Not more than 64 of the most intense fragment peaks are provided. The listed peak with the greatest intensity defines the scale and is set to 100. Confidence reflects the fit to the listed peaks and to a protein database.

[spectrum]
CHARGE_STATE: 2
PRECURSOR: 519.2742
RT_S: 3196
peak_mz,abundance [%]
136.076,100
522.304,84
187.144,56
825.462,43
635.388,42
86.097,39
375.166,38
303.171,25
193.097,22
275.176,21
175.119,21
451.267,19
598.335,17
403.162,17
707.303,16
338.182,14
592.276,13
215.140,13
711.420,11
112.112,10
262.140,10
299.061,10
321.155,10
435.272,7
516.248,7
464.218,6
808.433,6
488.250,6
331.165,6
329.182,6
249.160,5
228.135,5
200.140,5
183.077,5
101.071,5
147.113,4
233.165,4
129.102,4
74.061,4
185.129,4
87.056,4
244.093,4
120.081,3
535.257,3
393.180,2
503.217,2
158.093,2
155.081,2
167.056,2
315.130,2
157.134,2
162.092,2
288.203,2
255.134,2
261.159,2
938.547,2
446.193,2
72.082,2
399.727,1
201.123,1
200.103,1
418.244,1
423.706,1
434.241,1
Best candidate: (-17.03)-QAGYIALYR
Confidence in the match: 99%
Modified residues: cyclisation to pyroglutamate on the N-terminus
Formula: C49H72N12O13
Monoisotopic mass: 1036.5342 Da
Precursor error: -0.3 ppm
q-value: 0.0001
Measured neutral mass: 1036.534 Da
Residues whose order the peaks leave open: Q1-A2
Fragment matches: 175.119 (y1+); 338.182 (y2+); 451.267 (y3+); 522.304 (y4+); 635.388 (y5+); 399.727 (y6++); 183.077 (b2+); 403.162 (b4+); 516.248 (b5+); 158.093 (y1-NH3+); 321.155 (y2-NH3+); 434.241 (y3-NH3+); 155.081 (a2+); 375.166 (a4+); 488.250 (a5+); 157.134 (internal IA-CO); 185.129 (internal IA); 86.097 (L/I immonium); 101.071 (Q immonium); 136.076 (Y immonium)

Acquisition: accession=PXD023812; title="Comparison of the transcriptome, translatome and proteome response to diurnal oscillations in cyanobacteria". Origin (species): Synechocystis sp. PCC 6803 substr. GT-I. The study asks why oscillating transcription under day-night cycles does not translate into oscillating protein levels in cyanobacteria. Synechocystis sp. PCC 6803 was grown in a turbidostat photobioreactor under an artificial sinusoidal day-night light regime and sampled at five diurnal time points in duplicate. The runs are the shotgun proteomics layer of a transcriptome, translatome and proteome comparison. Conditions of this sample: strain: PCC 6803 substrain GT-I; material: cells; medium: BG-11; setting: turbidostat photobioreactor, artificial day-night light regime, 7% CO2. Enzymatic digestion was performed using trypsin. Acquired on Q Exactive HF with HCD.